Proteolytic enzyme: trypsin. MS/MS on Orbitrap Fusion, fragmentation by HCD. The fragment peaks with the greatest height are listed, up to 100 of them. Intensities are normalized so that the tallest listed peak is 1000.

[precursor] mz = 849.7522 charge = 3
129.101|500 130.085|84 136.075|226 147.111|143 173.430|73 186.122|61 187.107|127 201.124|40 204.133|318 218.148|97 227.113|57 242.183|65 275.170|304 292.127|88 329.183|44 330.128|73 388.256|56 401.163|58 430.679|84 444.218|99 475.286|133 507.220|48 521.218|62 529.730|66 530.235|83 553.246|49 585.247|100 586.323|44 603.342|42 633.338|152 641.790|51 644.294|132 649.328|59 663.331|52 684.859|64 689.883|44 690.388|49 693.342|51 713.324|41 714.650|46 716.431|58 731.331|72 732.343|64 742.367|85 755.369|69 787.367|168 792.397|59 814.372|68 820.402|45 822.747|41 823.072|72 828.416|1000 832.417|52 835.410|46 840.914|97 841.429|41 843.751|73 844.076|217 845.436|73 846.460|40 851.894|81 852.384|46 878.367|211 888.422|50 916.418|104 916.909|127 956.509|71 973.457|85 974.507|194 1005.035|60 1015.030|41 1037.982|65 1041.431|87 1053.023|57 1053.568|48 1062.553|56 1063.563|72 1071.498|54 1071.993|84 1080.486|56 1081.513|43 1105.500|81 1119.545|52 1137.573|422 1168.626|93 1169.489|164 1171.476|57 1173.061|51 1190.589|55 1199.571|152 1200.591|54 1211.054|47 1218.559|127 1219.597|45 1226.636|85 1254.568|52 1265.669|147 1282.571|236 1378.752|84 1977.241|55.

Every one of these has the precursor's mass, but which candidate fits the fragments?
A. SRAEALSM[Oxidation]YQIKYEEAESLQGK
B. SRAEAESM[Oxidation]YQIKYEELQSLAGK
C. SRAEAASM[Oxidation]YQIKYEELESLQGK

The peptide is SRAEAESM[Oxidation]YQIKYEELQSLAGK (B).

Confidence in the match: secure
Marked peaks: y(1)-H2O (129.101) | y(1)-NH3 (130.085) | Y immonium (136.075) | y(1) (147.111) | y(2)-H2O (186.122) | y(2)-NH3 (187.107) | int. SL (201.124) | y(2) (204.133) | b(2)-NH3 (227.113) | int. IK (242.183) | y(3) (275.170) | int. YQ (292.127) | int. LQS (329.183) | int. EAE (330.128) | y(4) (388.256) | int. AEAE (401.163) | b(8)-H2O²⁺ (430.679) | b(4) (444.218) | y(5) (475.286) | b(9)²⁺ (521.218) | b(10)²⁺ (585.247) | y(6)-NH3 (586.323) | y(6) (603.342) | y(11)²⁺ (633.338) | b(11)²⁺ (641.790) | b(6) (644.294) | y(12)²⁺ (689.883) | y(12)²⁺ iso1 (690.388) | b(7)-H2O (713.324) | y(7) (716.431) | b(7) (731.331) | b(13)²⁺ (787.367) | b(8)-CH4SO (814.372) | prec-CH4SO³⁺ (828.416) | prec-H2O³⁺ (843.751) | prec-NH3³⁺ (844.076) | b(14)²⁺ (851.894) | b(8) (878.367) | b(15)²⁺ (916.418) | y(9)-H2O (956.509) | y(9) (974.507) | b(9) (1041.431) | b(18)-H2O²⁺ (1071.498) | b(18)-NH3²⁺ (1071.993) | b(18)²⁺ (1080.486) | y(10) (1137.573) | b(10) (1169.489) | a(11) (1254.568) | y(11) (1265.669) | b(11) (1282.571) | y(12) (1378.752)